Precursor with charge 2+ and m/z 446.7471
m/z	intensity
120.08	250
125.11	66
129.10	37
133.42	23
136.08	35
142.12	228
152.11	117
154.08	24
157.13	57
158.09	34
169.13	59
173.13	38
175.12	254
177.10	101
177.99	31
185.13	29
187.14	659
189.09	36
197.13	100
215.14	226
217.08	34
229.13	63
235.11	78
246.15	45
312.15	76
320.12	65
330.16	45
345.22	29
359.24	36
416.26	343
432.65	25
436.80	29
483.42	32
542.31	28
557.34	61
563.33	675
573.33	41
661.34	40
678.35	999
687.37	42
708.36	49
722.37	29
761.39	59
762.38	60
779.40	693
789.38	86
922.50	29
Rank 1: LTDFGLAR
Reliability: 0.99
Also possible: none found
Modifications: none; Elemental formula: C40H65N11O12; Monoisotopic mass: 891.4814 Da; Protein: Cyclin-dependent kinase 7 (cdk-7, G5EFV5); Neutral mass: 891.480 Da; Stretches of unproven order: none
Annotation:
  175.12 y1
  246.15 y2
  359.24 y3
  416.26 y4
  563.33 y5
  678.35 y6
  779.40 y7
  215.14 b2
  330.16 b3
  158.09 y1-NH3
  229.13 y2-NH3
  761.39 y7-H2O
  197.13 b2-H2O
  312.15 b3-H2O
  187.14 a2
  157.13 int LA-CO
  185.13 int LA
  189.09 int TD-CO
  217.08 int TD
  320.12 int DFG
  120.08 imm. F

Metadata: Taxon: Caenorhabditis elegans. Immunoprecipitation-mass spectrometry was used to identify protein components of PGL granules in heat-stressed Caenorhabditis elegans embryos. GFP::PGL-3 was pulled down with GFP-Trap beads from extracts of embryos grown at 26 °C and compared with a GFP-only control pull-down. Sample conditions: material: embryos; treatment: heat stress (26 °C); extract: GFP-Trap immunoprecipitation. The proteins were cleaved with trypsin. Instrument and fragmentation method: Orbitrap Exploris 480, HCD.